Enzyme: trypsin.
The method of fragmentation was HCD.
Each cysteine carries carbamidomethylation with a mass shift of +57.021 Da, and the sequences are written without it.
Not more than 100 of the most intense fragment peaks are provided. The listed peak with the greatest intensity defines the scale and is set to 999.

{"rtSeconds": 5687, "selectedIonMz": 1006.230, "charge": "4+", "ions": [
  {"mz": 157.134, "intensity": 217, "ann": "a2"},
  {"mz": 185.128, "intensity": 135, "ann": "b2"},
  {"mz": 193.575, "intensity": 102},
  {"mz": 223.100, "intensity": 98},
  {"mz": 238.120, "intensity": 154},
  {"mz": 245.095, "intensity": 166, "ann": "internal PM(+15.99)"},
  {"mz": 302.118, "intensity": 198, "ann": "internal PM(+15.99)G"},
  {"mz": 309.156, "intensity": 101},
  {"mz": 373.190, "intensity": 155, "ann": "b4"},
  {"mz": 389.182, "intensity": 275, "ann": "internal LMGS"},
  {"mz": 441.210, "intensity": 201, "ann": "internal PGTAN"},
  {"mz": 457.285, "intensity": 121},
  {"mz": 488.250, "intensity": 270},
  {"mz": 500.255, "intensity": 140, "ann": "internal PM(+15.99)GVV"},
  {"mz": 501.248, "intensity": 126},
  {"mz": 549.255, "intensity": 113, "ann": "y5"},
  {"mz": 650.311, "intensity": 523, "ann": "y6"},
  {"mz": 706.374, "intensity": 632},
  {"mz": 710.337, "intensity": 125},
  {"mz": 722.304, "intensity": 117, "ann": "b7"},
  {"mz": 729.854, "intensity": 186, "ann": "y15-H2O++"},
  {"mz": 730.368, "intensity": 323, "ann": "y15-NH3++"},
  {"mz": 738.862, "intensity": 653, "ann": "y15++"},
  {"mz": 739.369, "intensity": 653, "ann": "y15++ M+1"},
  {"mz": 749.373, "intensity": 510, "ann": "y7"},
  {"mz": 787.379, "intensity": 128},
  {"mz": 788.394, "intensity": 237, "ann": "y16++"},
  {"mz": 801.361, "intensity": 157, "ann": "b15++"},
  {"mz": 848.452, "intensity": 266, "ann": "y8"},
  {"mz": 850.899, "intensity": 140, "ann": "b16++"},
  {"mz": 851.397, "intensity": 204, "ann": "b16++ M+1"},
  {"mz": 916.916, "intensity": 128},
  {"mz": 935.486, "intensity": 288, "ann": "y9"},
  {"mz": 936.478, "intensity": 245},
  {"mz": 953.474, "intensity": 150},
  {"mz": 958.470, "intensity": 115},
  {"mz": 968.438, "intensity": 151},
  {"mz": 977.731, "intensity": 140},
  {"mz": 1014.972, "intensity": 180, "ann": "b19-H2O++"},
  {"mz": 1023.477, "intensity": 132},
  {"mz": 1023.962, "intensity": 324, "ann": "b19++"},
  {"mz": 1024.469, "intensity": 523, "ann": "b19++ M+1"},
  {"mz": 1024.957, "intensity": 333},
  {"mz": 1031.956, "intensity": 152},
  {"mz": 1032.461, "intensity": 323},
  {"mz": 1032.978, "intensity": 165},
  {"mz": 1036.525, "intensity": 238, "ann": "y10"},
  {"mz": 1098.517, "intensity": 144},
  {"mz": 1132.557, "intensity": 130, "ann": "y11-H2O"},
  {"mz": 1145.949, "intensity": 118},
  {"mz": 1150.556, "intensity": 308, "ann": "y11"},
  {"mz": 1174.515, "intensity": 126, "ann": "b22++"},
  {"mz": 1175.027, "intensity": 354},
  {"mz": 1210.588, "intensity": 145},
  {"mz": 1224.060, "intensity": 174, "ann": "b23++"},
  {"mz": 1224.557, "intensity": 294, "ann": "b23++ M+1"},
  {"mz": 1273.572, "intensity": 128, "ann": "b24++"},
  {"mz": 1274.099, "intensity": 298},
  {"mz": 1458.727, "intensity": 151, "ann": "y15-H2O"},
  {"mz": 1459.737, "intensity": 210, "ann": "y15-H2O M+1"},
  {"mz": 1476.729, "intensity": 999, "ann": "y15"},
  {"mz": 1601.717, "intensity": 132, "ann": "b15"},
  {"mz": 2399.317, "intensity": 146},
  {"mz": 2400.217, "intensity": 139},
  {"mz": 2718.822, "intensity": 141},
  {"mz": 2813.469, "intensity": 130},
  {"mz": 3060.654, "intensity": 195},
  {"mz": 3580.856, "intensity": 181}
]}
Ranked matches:
* ALMGSFDDKVEDHGVVMSQPM(+15.99)GVVPGTANTSVVTSGETR	0.45
* ALMGSFDDKVEDHGVVM(+15.99)SQPMGVVPGTANTSVVTSGETR	0.40
Too few site-determining ions to place the modification firmly.
Observed mass: 4020.891 Da